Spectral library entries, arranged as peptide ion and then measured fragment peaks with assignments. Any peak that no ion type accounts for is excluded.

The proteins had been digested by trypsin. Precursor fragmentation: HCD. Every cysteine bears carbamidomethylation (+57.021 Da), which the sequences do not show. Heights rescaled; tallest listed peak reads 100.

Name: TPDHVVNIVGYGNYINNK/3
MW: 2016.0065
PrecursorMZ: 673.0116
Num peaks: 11
375.199 35 y3
382.191 30 b7++
488.283 21 y4
550.263 26 b5
649.334 22 b6
651.345 17 y5
763.377 100 b7
765.385 19 y6
822.417 43 y7
876.456 79 b8
1042.495 82 y9
Certainty: 99%